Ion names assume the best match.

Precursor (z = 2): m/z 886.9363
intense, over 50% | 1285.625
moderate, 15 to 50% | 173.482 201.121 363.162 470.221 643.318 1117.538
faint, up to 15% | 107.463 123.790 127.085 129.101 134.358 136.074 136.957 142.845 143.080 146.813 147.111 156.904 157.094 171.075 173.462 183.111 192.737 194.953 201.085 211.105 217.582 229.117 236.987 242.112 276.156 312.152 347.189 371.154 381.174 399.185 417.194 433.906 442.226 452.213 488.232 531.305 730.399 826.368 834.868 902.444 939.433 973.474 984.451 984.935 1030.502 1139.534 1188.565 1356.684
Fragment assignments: y1 +K (147.111), y2 +E (276.156), y3 +A (347.189), y5 +AL (531.305), y7 +AQ (730.399), y9 +GD (902.444), y10 +A (973.474), y11 +G (1030.502), y12 +S (1117.538), y13 +A (1188.565), y14 +P (1285.625), y14++ (643.318), y15 +A (1356.684), b2 +EV (229.117), b4 +TS (417.194), b5 +A (488.232), y1-H2O (129.101), b2-H2O (211.105), b3-H2O (312.152), b4-H2O (399.185), b5-H2O (470.221), a2 (201.121), internal AE (201.085)
ID: EVTSAPASGAGDAQALAEK (secure)
Modifications: none
Molecular formula: C73H121N21O30
Mass error: -0.4 ppm
Bond coverage: 13 of 18
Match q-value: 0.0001
Source protein: Kinectin-like isoform X2 (ROHU_037299, A0A498LSE6)
Organism: Labeo rohita
Residues whose order the peaks leave open: E1-V2, T3-S4, G11-D12, A13-Q14, A15-L16

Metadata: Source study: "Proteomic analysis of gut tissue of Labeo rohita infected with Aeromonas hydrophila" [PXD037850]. The sample material stems from Labeo rohita. Proteomic comparison of intestine tissue of Labeo rohita (rohu) infected with Aeromonas hydrophila versus PBS-injected controls, sampled 48 hours after challenge. Label-free discovery proteomics on four pooled samples per group, with targeted SRM validation. Experimental condition: material: intestine tissue; treatment: vehicle (PBS injection); time: 48 hours post infection. Cleaved with trypsin. The measurements used Orbitrap Fusion as the mass spectrometer and HCD for fragmentation.